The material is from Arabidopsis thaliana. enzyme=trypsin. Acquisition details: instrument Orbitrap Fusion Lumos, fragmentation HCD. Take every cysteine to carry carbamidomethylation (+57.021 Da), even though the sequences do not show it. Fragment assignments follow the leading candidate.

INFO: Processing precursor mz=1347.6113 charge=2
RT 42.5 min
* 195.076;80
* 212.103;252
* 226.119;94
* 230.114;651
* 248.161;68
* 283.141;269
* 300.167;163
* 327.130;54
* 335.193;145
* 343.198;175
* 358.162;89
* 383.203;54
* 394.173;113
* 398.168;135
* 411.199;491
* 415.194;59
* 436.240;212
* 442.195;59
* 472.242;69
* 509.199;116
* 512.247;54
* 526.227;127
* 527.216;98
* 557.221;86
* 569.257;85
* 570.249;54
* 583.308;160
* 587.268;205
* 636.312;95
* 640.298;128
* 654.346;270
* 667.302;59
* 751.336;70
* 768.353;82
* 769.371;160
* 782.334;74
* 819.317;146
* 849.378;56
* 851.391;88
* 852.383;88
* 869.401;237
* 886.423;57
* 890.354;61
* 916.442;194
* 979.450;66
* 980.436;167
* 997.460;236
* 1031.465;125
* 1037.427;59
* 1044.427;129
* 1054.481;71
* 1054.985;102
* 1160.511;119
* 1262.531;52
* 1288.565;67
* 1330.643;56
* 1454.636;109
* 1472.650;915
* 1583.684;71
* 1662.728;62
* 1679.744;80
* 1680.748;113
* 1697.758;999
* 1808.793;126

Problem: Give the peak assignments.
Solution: 248.16 -> y2 +TK, 335.19 -> y3 +S, 436.24 -> y4 +T, 583.31 -> y5 +F, 654.35 -> y6 +A, 769.37 -> y7 +D, 916.44 -> y8 +F, 1031.47 -> y9 +D, 1160.51 -> y10 +E, 1288.57 -> y11 +Q, 1472.65 -> y13 +PS, 1697.76 -> y15 +PQ, 1054.48 -> y19++, 230.11 -> b2 +TQ, 343.20 -> b3 +I, 472.24 -> b4 +E, 587.27 -> b5 +D, 869.40 -> b8 +PNA, 997.46 -> b9 +Q, 1454.64 -> y13-H2O, 1583.68 -> y14-NH3, 1679.74 -> y15-H2O, 1680.75 -> y15-NH3, 1808.79 -> y16-NH3, 212.10 -> b2-H2O, 569.26 -> b5-H2O, 851.39 -> b8-H2O, 979.45 -> b9-H2O, 980.44 -> b9-NH3, 226.12 -> int(QP), 283.14 -> int(PNA), 327.13 -> int(DPN), 358.16 -> int(IED), 398.17 -> int(DPNA), 411.20 -> int(PNAQ), 442.20 -> int(PSQE), 557.22 -> int(PSQED), 636.31 -> int(PNAQPQ), 667.30 -> int(PQPSQE), 1054.99 -> y19++ isotope

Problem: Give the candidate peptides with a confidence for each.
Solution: TQIEDPNAQPQPSQEDFDAFTSTK [very strong, 99%]

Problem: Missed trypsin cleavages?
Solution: Missed cleavages: none.

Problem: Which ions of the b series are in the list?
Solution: b2, b3, b4, b5, b8 and b9.

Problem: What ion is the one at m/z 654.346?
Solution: The ion y6 gives the peak at m/z 654.346; it corresponds to the last 6 residues (AFTSTK), charge 1+.